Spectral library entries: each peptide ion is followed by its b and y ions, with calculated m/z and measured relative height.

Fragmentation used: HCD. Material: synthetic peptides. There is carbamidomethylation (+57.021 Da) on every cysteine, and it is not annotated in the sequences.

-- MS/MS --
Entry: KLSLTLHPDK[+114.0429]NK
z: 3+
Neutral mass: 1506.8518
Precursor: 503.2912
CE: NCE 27
# m/e;Rel. Int.;Annotation
147.113;1;y1
242.186;2;b2
358.190;13;y5^2
397.250;7;b7^2
426.720;4;y6^2
503.294;100;y3
533.786;3;y8^2
590.328;3;y9^2
618.321;2;y4
633.844;34;y10^2
656.434;7;b6
681.380;3;b11^2
690.386;31;y11^2
715.373;28;y5
793.493;5;b7
852.432;4;y6

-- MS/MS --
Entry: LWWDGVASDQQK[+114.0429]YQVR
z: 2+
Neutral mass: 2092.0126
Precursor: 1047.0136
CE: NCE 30
# m/e;Rel. Int.;Annotation
175.119;15;y1
274.187;10;y2
300.171;55;b2
402.246;19;y3
486.250;5;b3
565.309;28;y4
601.277;8;b4
633.315;3;y9^2
658.298;7;b5
668.834;3;y10^2
718.368;2;y11^2
746.879;13;y12^2
757.367;9;b6
804.392;11;y13^2
807.447;17;y5
828.404;4;b7
897.432;47;y14^2
935.506;14;y6
990.472;12;y15^2
1063.564;36;y7
1178.591;23;y8
1265.623;64;y9
1336.660;100;y10
1435.729;10;y11
1492.750;32;y12
1607.777;25;y13
1793.857;11;y14

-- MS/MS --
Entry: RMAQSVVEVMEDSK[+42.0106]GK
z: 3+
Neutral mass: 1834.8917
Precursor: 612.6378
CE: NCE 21
# m/e;Rel. Int.;Annotation
204.134;6;y2
337.176;19;b6^2
374.240;4;y3
386.710;26;b7^2
418.695;31;y7^2
451.232;60;b8^2
461.272;11;y4
468.229;22;y8^2
500.766;60;b9^2
532.750;6;y9^2
566.286;10;b10^2
574.277;5;b5
576.299;30;y5
582.284;16;y10^2
673.345;56;b6
688.321;4;b12^2
705.341;68;y6
772.413;37;b7
836.382;100;y7
901.456;61;b8
935.450;34;y8
1000.524;43;b9
1064.493;26;y9
1163.561;6;y10

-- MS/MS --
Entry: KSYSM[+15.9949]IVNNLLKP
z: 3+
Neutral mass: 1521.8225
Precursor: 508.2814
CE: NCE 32
# m/e;Rel. Int.;Annotation
116.071;69;y1
216.134;2;b2
244.166;58;y2
307.136;16;b5^2
357.250;18;y3
363.678;5;b6^2
379.198;6;b3
413.212;2;b7^2
466.230;16;b4
470.234;2;b8^2
470.334;8;y4
527.255;18;b9^2
583.797;9;b10^2
584.377;11;y5
613.265;95;b5
698.420;46;y6
726.349;100;b6
797.488;13;y7
825.417;18;b7
910.572;2;y8
939.460;9;b8
1053.503;20;b9
1166.587;8;b10
1279.672;5;b11

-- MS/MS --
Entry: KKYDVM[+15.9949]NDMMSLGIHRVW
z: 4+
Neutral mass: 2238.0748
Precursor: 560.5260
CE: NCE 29
# m/e;Rel. Int.;Annotation
129.102;68;b2^2
205.097;49;y1
257.197;6;b2
268.147;5;b4^2
299.166;40;y4^2
304.166;6;y2
317.682;6;b5^2
355.708;9;y5^2
384.219;30;y6^2
391.199;14;b6^2
420.261;5;b3
440.761;21;y7^2
448.221;9;b7^2
460.267;30;y3
484.277;51;y8^2
505.734;54;b8^2
535.287;21;b4
535.916;18;y13^3
548.259;4;b14^3
549.797;95;y9^2
568.939;10;y14^3
571.254;16;b9^2
597.326;88;y4
615.318;100;y10^2
634.356;20;b5
636.775;10;b10^2
645.979;5;b16^3
672.831;58;y11^2
680.291;15;b11^2
704.334;11;y17^3
710.410;14;y5
729.853;75;y12^2
736.833;4;b12^2
765.344;16;b13^2
767.431;65;y6
781.391;9;b6
803.370;16;y13^2
880.515;14;y7
967.547;21;y8
1098.588;5;y9

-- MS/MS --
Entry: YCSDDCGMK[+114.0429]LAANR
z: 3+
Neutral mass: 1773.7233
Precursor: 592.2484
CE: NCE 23
# m/e;Rel. Int.;Annotation
175.119;4;y1
289.162;4;y2
324.101;30;b2
360.199;14;y3
393.733;11;y6^2
411.133;2;b3
431.236;28;y4
459.253;3;y7^2
487.764;4;y8^2
526.160;2;b4
544.320;28;y5
567.779;13;y9^2
616.212;7;b9^2
625.292;8;y10^2
641.187;5;b5
672.755;4;b10^2
682.806;8;y11^2
708.273;2;b11^2
726.322;100;y12^2
786.458;9;y6
801.218;2;b6
806.337;28;y13^2
858.239;4;b7
917.499;1;y7
974.520;3;y8
989.280;5;b8

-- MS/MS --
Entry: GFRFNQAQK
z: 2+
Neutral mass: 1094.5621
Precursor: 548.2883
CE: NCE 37
# m/e;Rel. Int.;Annotation
147.113;76;y1
205.097;16;b2
275.171;15;y2
311.658;18;b5^2
346.208;17;y3
361.198;38;b3
375.688;24;b6^2
411.206;9;b7^2
474.267;2;y4
508.267;16;b4
588.310;3;y5
622.310;68;b5
735.378;9;y6
750.368;100;b6
821.405;88;b7
891.480;3;y7
949.464;36;b8

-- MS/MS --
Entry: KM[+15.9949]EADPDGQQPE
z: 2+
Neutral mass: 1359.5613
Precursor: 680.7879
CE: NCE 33
# m/e;Rel. Int.;Annotation
148.060;4;y1
245.113;100;y2
373.172;2;y3
402.166;1;b7^2
430.676;2;b8^2
476.217;4;b4
494.706;2;b9^2
558.735;2;b10^2
591.244;20;b5
770.332;3;y7
803.324;6;b7
860.345;3;b8
988.404;6;b9
1116.463;16;b10

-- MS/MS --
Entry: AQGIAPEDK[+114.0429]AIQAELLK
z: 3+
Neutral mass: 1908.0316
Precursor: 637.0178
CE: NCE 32
# m/e;Rel. Int.;Annotation
147.113;11;y1
200.103;38;b2
257.124;25;b3
260.197;12;y2
370.208;4;b4
373.281;9;y3
441.246;2;b5
502.324;7;y4
564.343;2;y9^2
573.361;14;y5
621.856;3;y10^2
686.378;1;y11^2
701.419;24;y6
734.904;100;y12^2
770.422;32;y13^2
814.503;19;y7
826.965;1;y14^2
855.475;5;y15^2
885.540;22;y8
1127.678;7;y9
1242.705;8;y10
1371.748;4;y11
1468.801;8;y12

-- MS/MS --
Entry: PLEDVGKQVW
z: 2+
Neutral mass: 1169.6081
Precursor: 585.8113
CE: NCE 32
# m/e;Rel. Int.;Annotation
205.097;81;y1
211.144;100;b2
304.166;28;y2
340.187;43;b3
434.232;32;b8^2
455.214;76;b4
483.766;18;b9^2
554.282;38;b5
560.319;12;y4
611.304;15;b6
617.341;38;y5
716.409;28;y6
739.398;58;b7
831.436;25;y7
867.457;42;b8
960.479;47;y8
966.525;42;b9
1073.563;23;y9